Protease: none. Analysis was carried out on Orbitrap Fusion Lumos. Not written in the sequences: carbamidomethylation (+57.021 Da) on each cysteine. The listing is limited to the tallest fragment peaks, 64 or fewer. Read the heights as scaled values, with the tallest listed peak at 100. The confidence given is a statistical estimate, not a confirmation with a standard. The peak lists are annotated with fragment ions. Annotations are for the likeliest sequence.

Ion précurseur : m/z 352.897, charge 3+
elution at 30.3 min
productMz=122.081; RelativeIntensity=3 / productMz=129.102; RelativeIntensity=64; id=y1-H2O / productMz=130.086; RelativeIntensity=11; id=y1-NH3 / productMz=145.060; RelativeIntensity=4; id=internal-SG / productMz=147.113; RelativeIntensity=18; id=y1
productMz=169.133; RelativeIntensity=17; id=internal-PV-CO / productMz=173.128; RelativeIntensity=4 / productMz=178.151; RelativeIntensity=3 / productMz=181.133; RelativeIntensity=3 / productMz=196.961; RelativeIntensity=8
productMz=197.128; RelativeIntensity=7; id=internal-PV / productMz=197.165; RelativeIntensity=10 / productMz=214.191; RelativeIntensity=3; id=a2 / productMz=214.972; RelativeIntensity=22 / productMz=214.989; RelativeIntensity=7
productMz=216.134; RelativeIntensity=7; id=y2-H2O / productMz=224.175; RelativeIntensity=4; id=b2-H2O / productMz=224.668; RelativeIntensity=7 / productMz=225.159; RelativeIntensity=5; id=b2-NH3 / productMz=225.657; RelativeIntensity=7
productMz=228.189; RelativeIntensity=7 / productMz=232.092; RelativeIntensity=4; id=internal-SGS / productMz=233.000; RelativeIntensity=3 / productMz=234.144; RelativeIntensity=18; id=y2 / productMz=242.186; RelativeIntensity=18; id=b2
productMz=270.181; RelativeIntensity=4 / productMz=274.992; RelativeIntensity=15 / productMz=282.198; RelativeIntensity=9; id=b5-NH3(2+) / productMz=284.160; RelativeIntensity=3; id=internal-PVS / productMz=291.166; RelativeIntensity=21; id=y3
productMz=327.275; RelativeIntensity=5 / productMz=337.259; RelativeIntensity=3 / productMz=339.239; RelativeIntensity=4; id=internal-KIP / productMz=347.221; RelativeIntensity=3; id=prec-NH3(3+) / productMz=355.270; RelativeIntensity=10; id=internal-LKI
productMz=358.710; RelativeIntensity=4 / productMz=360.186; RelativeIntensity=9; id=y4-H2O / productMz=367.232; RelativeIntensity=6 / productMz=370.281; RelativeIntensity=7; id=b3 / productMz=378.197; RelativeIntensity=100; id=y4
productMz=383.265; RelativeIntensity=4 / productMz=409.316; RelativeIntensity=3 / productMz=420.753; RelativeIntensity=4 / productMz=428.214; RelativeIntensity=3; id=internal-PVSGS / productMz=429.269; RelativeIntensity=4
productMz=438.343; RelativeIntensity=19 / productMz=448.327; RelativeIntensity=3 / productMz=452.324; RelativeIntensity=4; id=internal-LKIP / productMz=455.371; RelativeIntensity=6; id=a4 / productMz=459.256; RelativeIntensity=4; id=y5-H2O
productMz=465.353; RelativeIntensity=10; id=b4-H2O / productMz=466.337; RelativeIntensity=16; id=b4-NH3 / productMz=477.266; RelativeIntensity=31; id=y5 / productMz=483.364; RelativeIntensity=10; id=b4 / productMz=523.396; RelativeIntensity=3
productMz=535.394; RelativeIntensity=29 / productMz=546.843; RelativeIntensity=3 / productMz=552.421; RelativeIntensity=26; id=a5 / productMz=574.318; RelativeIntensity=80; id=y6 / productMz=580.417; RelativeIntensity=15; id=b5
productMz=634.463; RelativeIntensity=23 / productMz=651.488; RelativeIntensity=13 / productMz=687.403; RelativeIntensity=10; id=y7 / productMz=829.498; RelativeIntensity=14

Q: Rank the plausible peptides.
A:
1. KLKIPVSGSK	firm

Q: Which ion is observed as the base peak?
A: m/z 378.197, ion y4, the last 4 residues (SGSK), charge 1+.